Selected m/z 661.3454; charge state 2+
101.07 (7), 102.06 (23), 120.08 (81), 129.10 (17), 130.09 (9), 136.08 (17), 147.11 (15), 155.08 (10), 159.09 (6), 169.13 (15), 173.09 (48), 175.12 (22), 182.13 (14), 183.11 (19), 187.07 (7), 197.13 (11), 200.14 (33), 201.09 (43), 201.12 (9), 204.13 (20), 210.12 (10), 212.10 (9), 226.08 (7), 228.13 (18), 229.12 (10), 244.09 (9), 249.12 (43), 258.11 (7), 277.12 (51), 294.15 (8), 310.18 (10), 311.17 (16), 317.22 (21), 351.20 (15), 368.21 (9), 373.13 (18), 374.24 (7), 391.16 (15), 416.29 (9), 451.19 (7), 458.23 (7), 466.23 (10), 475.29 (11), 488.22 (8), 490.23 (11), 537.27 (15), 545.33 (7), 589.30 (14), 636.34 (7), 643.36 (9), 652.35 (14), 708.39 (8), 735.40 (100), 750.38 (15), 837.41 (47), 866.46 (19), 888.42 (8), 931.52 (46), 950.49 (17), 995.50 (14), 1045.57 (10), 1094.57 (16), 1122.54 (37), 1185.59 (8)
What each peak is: 147.11: y(1) +K; 317.22: y(3) +AV; 374.24: y(4) +G; 475.29: y(5) +T; 735.40: y(7) +PY; 368.21: y(7)^2; 931.52: y(9) +PV; 1045.57: y(10) +N; 277.12: b(2) +FE; 391.16: b(3) +N; 488.22: b(4) +P; 129.10: y(1)-18; 130.09: y(1)-17; 249.12: a(2); 228.13: internal-GAV; 311.17: internal-NPV; 490.23: internal-PYTGA; 589.30: internal-PYTGAV; 102.06: imm E; 120.08: imm F; 136.08: imm Y
Interpretation: FENPVPYTGAVK
Reliability: 99%
Formula: C62H92N14O18; Calculated monoisotopic mass: 1320.6714 Da; Precursor error: +3.7 ppm; Matched intensity: 46%; Bond coverage: 8 of 11; Protein match: Endoplasmic reticulum resident protein 29 (ERP29, P30040); Protein positions: 126-137; Neutral mass: 1320.676 Da; Residues whose order the peaks leave open: F1-E2, P6-Y7, A10-V11

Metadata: Species of origin: Homo sapiens. Fragmented using HCD.